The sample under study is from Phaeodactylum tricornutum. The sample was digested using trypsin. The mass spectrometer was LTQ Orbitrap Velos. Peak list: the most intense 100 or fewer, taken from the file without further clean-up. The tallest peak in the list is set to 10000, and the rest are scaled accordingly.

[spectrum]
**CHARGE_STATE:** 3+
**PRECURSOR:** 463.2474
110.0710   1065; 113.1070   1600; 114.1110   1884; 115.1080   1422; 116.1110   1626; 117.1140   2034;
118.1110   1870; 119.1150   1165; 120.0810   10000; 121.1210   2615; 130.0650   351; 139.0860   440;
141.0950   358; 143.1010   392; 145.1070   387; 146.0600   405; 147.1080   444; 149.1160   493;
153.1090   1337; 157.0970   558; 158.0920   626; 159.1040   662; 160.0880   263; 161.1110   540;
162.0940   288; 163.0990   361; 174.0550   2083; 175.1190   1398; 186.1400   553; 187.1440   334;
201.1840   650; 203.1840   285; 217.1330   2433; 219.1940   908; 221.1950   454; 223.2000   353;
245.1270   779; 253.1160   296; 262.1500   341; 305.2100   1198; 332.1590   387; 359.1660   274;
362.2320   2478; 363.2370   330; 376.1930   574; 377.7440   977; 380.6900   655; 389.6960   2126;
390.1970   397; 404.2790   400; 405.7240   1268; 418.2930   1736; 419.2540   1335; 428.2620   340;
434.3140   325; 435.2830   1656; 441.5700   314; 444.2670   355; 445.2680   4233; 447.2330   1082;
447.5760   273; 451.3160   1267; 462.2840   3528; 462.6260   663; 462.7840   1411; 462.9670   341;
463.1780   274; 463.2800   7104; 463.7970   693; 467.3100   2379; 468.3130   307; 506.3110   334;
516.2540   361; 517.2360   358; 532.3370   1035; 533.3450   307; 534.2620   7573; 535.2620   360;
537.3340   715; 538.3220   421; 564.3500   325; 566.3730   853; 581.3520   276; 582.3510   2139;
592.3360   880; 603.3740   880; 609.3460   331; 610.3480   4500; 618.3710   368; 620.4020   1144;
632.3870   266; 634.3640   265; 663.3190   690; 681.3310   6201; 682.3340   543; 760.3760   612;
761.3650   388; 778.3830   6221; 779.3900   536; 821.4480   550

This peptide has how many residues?
10 amino acid residues.

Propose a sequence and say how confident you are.
(+304.21)-GTFPFSANSR
Confidence in the match: very high, 99%

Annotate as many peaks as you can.
534.2620 [y5] | 778.3830 [y7] | 681.3310 [y6] | 610.3480 [b3] | 445.2680 [b2-H2O] | 121.1210 [tag reporter] | 362.2320 [b1] | 582.3510 [a3] | 389.6960 [y7^2+] | 117.1140 [tag reporter] | 114.1110 [tag reporter] | 118.1110 [tag reporter] | 435.2830 [a2] | 116.1110 [tag reporter] | 113.1070 [tag reporter] | 115.1080 [tag reporter] | 175.1190 [y1] | 305.2100 [whole tag] | 119.1150 [tag reporter] | 447.2330 [y4] | 592.3360 [b3-H2O] | 245.1270 [y2-NH3] | 663.3190 [y6-H2O] | 380.6900 [y7-H2O^2+] | 158.0920 [y1-NH3] | 760.3760 [y7-H2O] | 376.1930 [y3] | 682.3340 [y6 M+1] | 779.3900 [y7 M+1] | 390.1970 [y7^2+ M+1] | 761.3650 [y7-NH3] | 332.1590 [y6-H2O^2+] | 516.2540 [y5-H2O] | 535.2620 [y5 M+1] | 517.2360 [y5-NH3] | 262.1500 [y2] | 363.2370 [b1 M+1] | 359.1660 [y3-NH3]

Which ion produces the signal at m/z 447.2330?
Ion: y4. m/z: 447.2330. Corresponds to the last 4 residues (ANSR), charge 1+.